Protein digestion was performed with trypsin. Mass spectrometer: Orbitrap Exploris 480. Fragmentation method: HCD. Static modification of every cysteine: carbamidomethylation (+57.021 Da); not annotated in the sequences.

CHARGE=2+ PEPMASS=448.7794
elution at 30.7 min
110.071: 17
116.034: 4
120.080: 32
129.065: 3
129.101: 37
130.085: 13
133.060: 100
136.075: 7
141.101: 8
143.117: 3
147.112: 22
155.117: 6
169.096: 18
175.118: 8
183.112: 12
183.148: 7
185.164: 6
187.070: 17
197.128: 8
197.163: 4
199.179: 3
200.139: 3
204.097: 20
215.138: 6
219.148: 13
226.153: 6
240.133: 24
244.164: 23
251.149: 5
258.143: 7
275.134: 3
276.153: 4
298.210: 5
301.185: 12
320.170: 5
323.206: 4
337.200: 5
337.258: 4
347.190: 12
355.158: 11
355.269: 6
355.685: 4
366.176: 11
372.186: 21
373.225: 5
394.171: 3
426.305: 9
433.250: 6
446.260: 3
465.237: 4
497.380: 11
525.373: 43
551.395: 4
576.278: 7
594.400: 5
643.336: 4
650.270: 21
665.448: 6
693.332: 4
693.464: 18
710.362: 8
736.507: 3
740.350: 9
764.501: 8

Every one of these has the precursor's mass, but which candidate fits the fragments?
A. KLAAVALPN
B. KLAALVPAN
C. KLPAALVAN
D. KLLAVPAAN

The peptide is KLLAVPAAN (D).

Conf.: 0.99
Interpreted peaks: 116.034 -> y1-NH3 | 133.060 -> y1 | 187.070 -> y2-NH3 | 204.097 -> y2 | 240.133 -> internal-PAA | 275.134 -> y3 | 298.210 -> internal-LLA | 337.258 -> b3-H2O | 355.158 -> y4-NH3 | 355.269 -> b3 | 372.186 -> y4 | 426.305 -> b4 | 497.380 -> a5 | 525.373 -> b5 | 693.464 -> b7 | 736.507 -> a8 | 764.501 -> b8